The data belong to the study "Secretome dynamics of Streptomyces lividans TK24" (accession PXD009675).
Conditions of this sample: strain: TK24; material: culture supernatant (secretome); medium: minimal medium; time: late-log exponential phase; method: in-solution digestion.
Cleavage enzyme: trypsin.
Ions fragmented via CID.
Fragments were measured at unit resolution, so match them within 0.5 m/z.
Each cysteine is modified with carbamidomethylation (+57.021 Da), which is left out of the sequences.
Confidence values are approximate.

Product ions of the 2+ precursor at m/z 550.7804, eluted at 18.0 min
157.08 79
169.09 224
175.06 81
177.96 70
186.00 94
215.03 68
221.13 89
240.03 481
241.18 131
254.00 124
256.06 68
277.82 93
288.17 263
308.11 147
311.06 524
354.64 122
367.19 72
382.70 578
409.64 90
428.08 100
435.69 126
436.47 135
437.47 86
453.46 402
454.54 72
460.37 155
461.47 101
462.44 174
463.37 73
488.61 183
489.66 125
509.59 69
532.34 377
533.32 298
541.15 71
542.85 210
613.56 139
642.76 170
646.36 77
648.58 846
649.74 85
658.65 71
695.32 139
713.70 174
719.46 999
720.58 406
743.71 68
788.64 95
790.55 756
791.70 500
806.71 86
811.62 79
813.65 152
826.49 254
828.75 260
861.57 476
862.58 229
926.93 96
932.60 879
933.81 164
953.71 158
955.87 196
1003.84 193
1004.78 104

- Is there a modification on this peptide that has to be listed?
  No, there is none to report.

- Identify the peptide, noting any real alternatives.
  PAAAAACAELR (confidence 0.99)

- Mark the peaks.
  y1: 175.06
y2: 288.17
y4: 488.61
y5: 648.58
y6: 719.46
y7: 790.55
y8: 861.57
y9: 932.60
y10: 1003.84
b2: 169.09
b3: 240.03
b4: 311.06
b6: 453.46
b7: 613.56
b9: 813.65
y1-H2O: 157.08
b6 iso1: 454.54
y5 iso1: 649.74
y6 iso1: 720.58
y7 iso1: 791.70
y8 iso1: 862.58
y10 iso1: 1004.78

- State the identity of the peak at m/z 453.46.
  m/z: 453.46 | Ion: b6 | Description: the first 6 residues (PAAAAA), charge 1+

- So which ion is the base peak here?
  The identity of the m/z 719.46 peak is y6: the last 6 residues (ACAELR), charge 1+.

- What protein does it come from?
  Protease inhibitor (sti1, P61153), residues 75 to 85.

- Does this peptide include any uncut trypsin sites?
  Count: 0.